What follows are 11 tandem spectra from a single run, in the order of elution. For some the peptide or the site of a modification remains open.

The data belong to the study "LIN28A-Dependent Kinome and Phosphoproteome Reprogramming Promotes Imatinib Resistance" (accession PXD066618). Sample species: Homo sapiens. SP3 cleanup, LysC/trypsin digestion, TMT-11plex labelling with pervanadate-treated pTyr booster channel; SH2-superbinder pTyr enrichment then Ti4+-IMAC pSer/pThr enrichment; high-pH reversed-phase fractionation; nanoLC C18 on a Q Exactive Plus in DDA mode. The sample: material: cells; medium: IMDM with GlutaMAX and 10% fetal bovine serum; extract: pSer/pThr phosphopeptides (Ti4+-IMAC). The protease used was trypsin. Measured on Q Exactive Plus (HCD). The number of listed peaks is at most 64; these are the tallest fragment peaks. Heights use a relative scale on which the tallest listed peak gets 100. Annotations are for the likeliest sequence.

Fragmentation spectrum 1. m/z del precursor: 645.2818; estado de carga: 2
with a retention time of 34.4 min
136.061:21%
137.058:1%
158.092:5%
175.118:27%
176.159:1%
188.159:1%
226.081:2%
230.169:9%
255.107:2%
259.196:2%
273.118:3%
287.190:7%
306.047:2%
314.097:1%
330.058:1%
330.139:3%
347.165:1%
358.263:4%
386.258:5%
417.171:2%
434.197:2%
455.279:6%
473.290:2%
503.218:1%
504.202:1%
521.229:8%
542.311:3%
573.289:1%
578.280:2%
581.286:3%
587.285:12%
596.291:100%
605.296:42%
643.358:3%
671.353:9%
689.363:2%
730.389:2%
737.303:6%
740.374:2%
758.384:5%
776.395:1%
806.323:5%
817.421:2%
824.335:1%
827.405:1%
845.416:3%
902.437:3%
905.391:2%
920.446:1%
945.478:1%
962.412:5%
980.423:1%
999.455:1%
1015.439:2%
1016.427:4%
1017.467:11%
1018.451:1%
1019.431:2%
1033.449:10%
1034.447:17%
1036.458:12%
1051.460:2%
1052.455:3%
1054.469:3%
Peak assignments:
596.291 p-H3PO4 2+
175.118 y1
1017.467 b9-H3PO4
671.353 b5-H3PO4
230.169 intact tag
521.229 y5
287.190 b1
737.303 y7
455.279 b3-H3PO4
158.092 y1-NH3
386.258 b2
758.384 b6-H3PO4
806.323 y8-H3PO4
358.263 a2
542.311 b4-H3PO4
273.118 y2-NH3
845.416 b7-H3PO4
902.437 b8-H3PO4
330.139 y3-NH3
417.171 y4-NH3
905.391 y9-H3PO4
434.197 y4
259.196 a1
347.165 y3
503.218 y5-H2O
504.202 y5-NH3
Top hit: (tmt)-GVS(ph)SESSGDR (good); or (tmt)-GVSS(ph)ESSGDR (speculative)
The doubt is over which residue is modified.

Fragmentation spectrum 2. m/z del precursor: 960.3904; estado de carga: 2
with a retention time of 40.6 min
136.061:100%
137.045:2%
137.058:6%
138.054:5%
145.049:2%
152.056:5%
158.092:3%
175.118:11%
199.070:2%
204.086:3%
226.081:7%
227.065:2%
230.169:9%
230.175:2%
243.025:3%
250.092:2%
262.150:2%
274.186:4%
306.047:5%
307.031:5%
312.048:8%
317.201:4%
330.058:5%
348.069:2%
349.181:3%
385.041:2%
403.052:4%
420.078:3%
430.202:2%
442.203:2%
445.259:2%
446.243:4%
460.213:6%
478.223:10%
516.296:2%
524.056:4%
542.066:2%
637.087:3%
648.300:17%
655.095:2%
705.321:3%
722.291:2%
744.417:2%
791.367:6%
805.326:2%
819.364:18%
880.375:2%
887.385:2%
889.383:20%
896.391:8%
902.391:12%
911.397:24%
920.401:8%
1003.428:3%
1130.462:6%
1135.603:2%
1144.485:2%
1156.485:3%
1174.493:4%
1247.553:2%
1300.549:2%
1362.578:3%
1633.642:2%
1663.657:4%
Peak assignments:
911.397 p-H3PO4 2+
819.364 b6
648.300 b4
175.118 y1
478.223 y4
230.169 intact tag
791.367 a6
460.213 y4-H2O
1174.493 y11-H3PO4
446.243 b2
317.201 b1
349.181 y3
705.321 b5
158.092 y1-NH3
1003.428 y9-H3PO4
262.150 y2
805.326 y7-H3PO4
722.291 y6
Top hit: (tmt)-SESDGNPTT(ph)EDESSR (fair); or (tmt)-SESDGNPT(ph)TEDESSR (speculative)
The doubt is over which residue is modified.

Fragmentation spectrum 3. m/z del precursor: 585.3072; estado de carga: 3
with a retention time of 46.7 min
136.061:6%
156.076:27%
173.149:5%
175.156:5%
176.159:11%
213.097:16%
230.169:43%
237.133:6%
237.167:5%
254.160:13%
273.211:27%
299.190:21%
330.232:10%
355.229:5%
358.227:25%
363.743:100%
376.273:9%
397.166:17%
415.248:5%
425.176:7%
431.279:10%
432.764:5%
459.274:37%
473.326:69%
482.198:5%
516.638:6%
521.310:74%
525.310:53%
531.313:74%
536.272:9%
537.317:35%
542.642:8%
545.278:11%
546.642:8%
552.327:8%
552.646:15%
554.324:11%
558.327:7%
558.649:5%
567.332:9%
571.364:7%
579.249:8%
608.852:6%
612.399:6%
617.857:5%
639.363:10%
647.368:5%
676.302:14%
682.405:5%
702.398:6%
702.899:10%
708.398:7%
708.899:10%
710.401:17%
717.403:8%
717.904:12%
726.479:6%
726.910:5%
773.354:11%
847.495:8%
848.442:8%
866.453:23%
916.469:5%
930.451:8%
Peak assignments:
363.743 y4 2+
473.326 y2
230.169 intact tag
459.274 b2
358.227 b1
710.401 b5-CH4SO
552.646 p-H3PO4 3+
431.279 a2
330.232 a1
639.363 b4-CH4SO
376.273 y1
930.451 b7-H3PO4
726.479 y4
612.399 y3-NH3
237.167 y2 2+
355.229 y4-NH3 2+
Top hit: (tmt)-QTPM(ox)ASS(ph)PRPK(tmt) (fair); or (tmt)-QTPM(ox)AS(ph)SPRPK(tmt) (speculative)
The doubt is over which residue is modified.

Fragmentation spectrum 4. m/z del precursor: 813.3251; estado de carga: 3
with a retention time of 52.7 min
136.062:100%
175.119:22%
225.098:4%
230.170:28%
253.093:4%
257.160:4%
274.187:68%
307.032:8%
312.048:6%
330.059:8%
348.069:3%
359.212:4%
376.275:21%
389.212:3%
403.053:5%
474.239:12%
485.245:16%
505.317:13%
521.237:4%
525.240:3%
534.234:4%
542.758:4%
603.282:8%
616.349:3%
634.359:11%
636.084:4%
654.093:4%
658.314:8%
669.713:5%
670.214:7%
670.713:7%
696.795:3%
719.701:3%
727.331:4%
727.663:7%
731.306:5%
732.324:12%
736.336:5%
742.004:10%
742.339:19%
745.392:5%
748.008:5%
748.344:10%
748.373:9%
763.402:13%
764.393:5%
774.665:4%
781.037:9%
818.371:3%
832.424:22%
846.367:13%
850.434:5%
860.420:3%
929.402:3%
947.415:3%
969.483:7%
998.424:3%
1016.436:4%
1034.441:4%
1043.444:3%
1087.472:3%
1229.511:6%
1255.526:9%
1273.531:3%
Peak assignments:
230.170 intact tag
832.424 y5-H3PO4
376.275 y1
485.245 y6-H3PO4 2+
505.317 y2
846.367 b5
763.402 y4
732.324 b4
474.239 b2
634.359 y3
603.282 b3
969.483 y6-H3PO4
745.392 y4-H2O
1016.436 b7-H3PO4
359.212 b1
534.234 y6 2+
542.758 y7-H3PO4 2+
929.402 b6-H2O
818.371 a5
616.349 y3-H2O
1087.472 b8-H3PO4
1273.531 b10-H3PO4
947.415 b6
Top hit: (tmt)-EDEENTS(ph)AADHS(ph)EEEK(tmt) (good)

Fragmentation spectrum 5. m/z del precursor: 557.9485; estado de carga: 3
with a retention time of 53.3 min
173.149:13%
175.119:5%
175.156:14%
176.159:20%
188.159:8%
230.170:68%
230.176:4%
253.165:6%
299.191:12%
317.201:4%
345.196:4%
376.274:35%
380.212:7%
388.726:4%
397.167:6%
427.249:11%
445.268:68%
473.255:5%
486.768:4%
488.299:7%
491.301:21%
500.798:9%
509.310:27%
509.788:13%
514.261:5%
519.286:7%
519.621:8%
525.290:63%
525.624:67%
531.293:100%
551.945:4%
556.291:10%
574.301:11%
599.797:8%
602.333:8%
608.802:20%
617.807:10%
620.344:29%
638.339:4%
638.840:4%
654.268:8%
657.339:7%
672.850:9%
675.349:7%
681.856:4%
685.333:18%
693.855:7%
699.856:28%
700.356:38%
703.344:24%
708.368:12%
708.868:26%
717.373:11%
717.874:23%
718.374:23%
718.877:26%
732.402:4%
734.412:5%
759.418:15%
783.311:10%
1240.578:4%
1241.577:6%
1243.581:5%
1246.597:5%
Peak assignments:
230.170 intact tag
445.268 y5 2+
525.624 p-H3PO4 3+ isotope
525.290 p-H3PO4 3+
376.274 y1
620.344 y3
491.301 y2
685.333 b4-H3PO4
759.418 y4-NH3
509.788 y6 2+
427.249 b2-H3PO4
556.291 b3-H3PO4
783.311 b4
599.797 b8-H3PO4 2+
602.333 y3-H2O
654.268 b3
380.212 y4-NH3 2+
397.167 b1
514.261 int. LRED
388.726 y4 2+
638.840 y8 2+ isotope
638.339 y8 2+
551.945 p-H2O 3+
Top hit: (tmt)-S(ph)QEELREDK(tmt) (firm)

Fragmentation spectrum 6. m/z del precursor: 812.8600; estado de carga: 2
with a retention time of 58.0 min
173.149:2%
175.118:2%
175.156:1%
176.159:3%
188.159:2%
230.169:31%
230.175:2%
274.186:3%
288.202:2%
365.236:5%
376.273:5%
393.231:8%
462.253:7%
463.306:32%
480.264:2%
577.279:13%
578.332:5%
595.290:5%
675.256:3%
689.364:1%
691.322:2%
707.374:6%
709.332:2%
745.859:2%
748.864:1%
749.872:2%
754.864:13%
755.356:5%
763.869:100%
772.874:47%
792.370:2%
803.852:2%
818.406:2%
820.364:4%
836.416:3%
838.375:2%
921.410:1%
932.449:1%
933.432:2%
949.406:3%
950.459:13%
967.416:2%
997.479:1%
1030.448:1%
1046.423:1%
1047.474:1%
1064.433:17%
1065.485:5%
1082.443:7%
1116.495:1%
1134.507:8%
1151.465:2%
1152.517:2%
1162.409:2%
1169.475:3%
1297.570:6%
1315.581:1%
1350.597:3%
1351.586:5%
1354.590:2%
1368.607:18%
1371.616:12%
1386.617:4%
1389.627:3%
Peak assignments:
763.869 p-H3PO4 2+
463.306 y2
230.169 intact tag
1064.433 b7-H3PO4
577.279 b3-H3PO4
950.459 y6
393.231 b1
1134.507 y8-H3PO4
462.253 b2-H3PO4
707.374 y4
578.332 y3
376.273 y1
1065.485 y7
365.236 a1
820.364 b5-H3PO4
836.416 y5
949.406 b6-H3PO4
675.256 b3
691.322 b4-H3PO4
933.432 y6-NH3
1151.465 b8-H3PO4
803.852 p-H2O 2+
818.406 y5-H2O
1162.409 b7
689.364 y4-H2O
932.449 y6-H2O
1047.474 y7-H2O
Top hit: (tmt)-YS(ph)DNEEDSK(tmt) (firm)

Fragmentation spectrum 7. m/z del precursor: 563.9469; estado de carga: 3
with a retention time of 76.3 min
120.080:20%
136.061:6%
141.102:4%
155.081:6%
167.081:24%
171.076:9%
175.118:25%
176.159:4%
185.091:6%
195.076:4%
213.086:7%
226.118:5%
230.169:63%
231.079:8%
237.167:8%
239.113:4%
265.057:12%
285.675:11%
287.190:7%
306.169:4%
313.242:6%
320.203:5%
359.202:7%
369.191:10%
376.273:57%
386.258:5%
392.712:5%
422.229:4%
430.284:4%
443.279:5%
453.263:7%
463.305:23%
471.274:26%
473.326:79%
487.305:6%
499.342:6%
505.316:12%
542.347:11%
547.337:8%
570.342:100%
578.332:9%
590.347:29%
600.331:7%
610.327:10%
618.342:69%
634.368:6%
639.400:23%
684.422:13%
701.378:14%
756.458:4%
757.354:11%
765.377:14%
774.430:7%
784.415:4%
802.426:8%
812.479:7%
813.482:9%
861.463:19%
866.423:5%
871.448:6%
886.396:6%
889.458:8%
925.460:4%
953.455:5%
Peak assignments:
473.326 y2
618.342 b4
230.169 intact tag
376.273 y1
590.347 a4
471.274 b3
639.400 y4-H3PO4
120.080 imm F
701.378 b5-CH4SO
765.377 b5
542.347 y3-H3PO4
369.191 y4 2+
237.167 y2 2+
802.426 b6-CH4SO
889.458 b7-CH4SO
600.331 b4-H2O
287.190 b1
453.263 b3-H2O
866.423 b6
443.279 a3
953.455 b7
320.203 y4-H3PO4 2+
925.460 y6
Top hit: (tmt)-GPSFM(ox)TSPS(ph)PK(tmt) (firm)

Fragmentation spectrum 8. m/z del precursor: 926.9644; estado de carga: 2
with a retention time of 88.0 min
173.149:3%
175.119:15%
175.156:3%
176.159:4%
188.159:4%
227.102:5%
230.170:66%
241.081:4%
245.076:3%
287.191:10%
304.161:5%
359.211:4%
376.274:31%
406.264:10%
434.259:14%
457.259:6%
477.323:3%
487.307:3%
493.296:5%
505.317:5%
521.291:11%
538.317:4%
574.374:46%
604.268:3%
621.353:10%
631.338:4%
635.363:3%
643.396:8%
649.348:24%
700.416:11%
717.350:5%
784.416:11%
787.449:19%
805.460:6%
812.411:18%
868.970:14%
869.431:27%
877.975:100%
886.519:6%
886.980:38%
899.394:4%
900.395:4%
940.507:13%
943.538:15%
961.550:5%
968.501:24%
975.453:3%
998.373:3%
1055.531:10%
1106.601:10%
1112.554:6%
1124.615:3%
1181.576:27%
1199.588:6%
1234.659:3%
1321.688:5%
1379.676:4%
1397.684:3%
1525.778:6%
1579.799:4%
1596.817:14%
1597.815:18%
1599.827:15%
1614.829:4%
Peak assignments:
877.975 p-H3PO4 2+
230.170 intact tag
574.374 y3
376.274 y1
1181.576 b10-H3PO4
869.431 b6
649.348 b4
968.501 b7
787.449 y6-H3PO4
812.411 b5
943.538 y8-H3PO4
434.259 b2
940.507 a7
784.416 a5
700.416 y5-H3PO4
521.291 b3
1055.531 b8
621.353 a4
1106.601 y9-H3PO4
406.264 a2
287.191 b1
643.396 y4-H3PO4
886.519 y7-H3PO4
1112.554 b9
493.296 a3
1321.688 y11-H3PO4
631.338 b4-H2O
1379.676 b12-H3PO4
477.323 y2
1234.659 y10-H3PO4
Top hit: (tmt)-GFSQYGVSGS(ph)PTK(tmt) (firm)

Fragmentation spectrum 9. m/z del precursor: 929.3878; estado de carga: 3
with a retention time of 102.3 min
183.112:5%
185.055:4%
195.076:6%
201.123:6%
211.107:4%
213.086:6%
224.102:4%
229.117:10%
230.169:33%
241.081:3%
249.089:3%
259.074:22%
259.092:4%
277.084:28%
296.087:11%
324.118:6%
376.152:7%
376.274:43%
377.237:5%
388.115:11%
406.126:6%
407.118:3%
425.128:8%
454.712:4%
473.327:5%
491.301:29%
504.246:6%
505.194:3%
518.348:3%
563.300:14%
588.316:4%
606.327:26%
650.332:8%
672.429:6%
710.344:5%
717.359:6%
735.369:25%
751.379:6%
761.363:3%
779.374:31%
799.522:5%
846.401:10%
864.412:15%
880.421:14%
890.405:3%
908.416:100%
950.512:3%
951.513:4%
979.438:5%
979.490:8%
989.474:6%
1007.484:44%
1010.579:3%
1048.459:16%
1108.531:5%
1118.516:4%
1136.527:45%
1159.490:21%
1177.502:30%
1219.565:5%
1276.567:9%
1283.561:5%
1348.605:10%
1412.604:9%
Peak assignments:
908.416 b6
1136.527 b8
1007.484 b7
376.274 y1
230.169 intact tag
779.374 b5
1177.502 y8-H3PO4
491.301 y2
277.084 int. EM(ox)
606.327 y3
735.369 y4
259.074 int. EM(ox)-H2O
1048.459 y7-H3PO4
864.412 y5
563.300 b3
880.421 a6
388.115 int. EM(ox)E-H2O
1348.605 b10-CH4SO
846.401 y5-H2O
229.117 int. EV
1412.604 b10
1276.567 y9-H3PO4
650.332 b4
979.490 a7
376.152 int. VEM(ox)
751.379 a5
406.126 int. EM(ox)E
989.474 b7-H2O
717.359 y4-H2O
201.123 int. EV-CO
1219.565 b9-CH4SO
1108.531 a8
979.438 y6
1283.561 b9
377.237 b1
211.107 int. EV-H2O
588.316 y3-H2O
1118.516 b8-H2O
259.092 int. EE
890.405 b6-H2O
241.081 int. EE-H2O
505.194 int. EVEM(ox)
761.363 b5-H2O
249.089 int. EM(ox)-CO
Top hit: (tmt)-FGESEEVEM(ox)EVES(ph)DEEDDK(tmt) (firm)

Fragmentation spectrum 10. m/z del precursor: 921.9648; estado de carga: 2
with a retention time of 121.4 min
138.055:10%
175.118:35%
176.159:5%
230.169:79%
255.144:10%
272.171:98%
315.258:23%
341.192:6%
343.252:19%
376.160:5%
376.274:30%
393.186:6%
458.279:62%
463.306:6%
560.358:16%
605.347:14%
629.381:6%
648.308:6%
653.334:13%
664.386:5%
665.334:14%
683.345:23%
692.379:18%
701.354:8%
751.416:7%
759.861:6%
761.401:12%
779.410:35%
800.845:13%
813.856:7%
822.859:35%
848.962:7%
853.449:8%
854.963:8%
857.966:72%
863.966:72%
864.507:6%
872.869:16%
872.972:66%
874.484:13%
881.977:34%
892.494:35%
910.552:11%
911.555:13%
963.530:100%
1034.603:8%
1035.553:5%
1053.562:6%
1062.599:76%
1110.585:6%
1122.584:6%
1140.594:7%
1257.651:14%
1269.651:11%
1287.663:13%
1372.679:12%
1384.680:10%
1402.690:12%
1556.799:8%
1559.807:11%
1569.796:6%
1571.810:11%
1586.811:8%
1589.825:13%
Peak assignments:
963.530 b7
272.171 y2
230.169 intact tag
1062.599 b8
872.972 p-H3PO4 2+
458.279 b2
892.494 b6
779.410 b5
175.118 y1
315.258 a1
683.345 y7-H3PO4
343.252 b1
692.379 b4
605.347 b3
874.484 b6-H2O
1287.663 y13-H3PO4
761.401 b5-H2O
1402.690 y14-H3PO4
255.144 y2-NH3
1034.603 a8
853.449 y9-H3PO4
751.416 a5
1140.594 y12-H3PO4
341.192 y3-H3PO4
1053.562 y11-H3PO4
664.386 a4
Top hit: (tmt)-IDFSSIAVPGTSS(ph)PR (good)

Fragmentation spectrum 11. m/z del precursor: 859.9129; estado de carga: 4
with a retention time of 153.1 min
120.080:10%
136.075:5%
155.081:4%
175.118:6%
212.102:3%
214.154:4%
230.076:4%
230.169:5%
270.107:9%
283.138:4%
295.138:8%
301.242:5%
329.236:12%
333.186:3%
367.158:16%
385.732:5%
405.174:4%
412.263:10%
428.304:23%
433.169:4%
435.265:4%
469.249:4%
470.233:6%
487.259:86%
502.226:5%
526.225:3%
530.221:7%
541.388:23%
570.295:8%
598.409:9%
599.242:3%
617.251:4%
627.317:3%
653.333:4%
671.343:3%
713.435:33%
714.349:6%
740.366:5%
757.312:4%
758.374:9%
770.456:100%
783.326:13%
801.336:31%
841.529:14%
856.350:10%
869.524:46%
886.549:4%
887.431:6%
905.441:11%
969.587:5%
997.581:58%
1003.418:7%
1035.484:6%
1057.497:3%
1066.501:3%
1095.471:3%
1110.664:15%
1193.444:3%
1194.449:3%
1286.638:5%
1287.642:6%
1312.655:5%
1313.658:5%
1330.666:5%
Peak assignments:
770.456 b6
487.259 y5
997.581 b8
869.524 b7
713.435 b5
541.388 b3
428.304 b2
367.158 int. PPGD
1110.664 b9
841.529 a7
329.236 b1
905.441 y9-H3PO4
120.080 imm F
856.350 y8
758.374 y8-H3PO4
598.409 b4
270.107 int. PGD
570.295 y6-H3PO4
530.221 int. PPGDY
1003.418 y9
470.233 y5-NH3
175.118 y1
969.587 a8
136.075 imm Y
230.169 intact tag
1330.666 y14-H3PO4
301.242 a1
469.249 y5-H2O
433.169 int. PGDY
617.251 int. PPGDYS
155.081 int. PG
230.076 int. GDG
671.343 y7-H3PO4
333.186 y3
212.102 int. PGG
Top hit: (tmt)-VVLGDGVQLPPGDYSTT(ph)PGGTLFSTT(ph)PGGTR (tentative); or (tmt)-VVLGDGVQLPPGDYS(ph)TTPGGTLFSTT(ph)PGGTR (speculative); or (tmt)-VVLGDGVQLPPGDYST(ph)TPGGTLFSTT(ph)PGGTR (speculative); or (tmt)-VVLGDGVQLPPGDY(ph)STTPGGTLFSTT(ph)PGGTR (speculative)
The doubt is over which residue is modified.